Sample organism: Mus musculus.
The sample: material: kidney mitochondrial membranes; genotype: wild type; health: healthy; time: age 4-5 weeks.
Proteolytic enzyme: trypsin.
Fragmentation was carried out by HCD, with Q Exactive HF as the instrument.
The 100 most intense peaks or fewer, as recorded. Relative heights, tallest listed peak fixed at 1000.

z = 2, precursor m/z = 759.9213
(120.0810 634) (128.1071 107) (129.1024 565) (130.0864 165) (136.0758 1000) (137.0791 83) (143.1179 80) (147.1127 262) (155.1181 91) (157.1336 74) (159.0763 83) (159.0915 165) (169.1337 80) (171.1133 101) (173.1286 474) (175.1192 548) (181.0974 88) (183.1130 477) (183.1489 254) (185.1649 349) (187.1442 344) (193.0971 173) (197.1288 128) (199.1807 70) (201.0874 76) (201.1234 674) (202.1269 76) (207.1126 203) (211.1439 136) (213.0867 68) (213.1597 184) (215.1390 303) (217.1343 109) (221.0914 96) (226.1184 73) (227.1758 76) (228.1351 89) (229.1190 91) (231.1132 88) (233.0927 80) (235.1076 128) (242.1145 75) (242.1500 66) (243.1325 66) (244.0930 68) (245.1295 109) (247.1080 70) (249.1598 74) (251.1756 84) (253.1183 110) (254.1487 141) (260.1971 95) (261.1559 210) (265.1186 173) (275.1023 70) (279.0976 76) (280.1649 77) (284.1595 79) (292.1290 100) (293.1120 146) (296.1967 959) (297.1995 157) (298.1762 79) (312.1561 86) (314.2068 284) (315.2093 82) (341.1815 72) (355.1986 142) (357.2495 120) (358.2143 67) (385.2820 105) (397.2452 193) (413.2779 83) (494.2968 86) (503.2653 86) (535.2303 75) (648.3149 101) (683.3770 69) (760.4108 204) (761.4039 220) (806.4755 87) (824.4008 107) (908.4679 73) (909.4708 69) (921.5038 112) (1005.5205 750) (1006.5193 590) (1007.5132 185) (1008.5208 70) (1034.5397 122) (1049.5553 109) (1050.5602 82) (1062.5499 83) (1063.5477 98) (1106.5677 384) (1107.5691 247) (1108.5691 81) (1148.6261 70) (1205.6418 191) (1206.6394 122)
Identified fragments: 120.0810 = Imm-F; 173.1286 = a2; 175.1192 = y1; 183.1130 = b2-18; 201.1234 = b2; 202.1269 = b2 isotope; 280.1649 = int(VTP-18); 296.1967 = b3-18; 297.1995 = b3-18 isotope; 298.1762 = int(VTP); 314.2068 = b3; 315.2093 = b3 isotope; 358.2143 = int(PFL); 385.2820 = a4; 413.2779 = b4; 503.2653 = y8^2+; 535.2303 = y4; 648.3149 = y5; 908.4679 = y7; 909.4708 = y7 isotope; 1005.5205 = y8; 1006.5193 = y8 isotope; 1106.5677 = y9; 1107.5691 = y9 isotope; 1108.5691 = y9 2nd isotope; 1205.6418 = y10; 1206.6394 = y10 isotope
Sequences that fit:
  VTLVTPFLLNMDR (0.99)
Modified residues: none; Molecular formula: C69H115N17O19S; Monoisotopic mass: 1517.8276 Da; Precursor error: +0.3 ppm; Share of listed intensity explained: 43%; Bond coverage: 8 of 12; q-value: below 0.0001; Species: Mus musculus; Measured neutral mass: 1517.828 Da; Specificity: one end was not made by the enzyme; Residues whose order the peaks leave open: V1-T2, F7-L8, N10-D12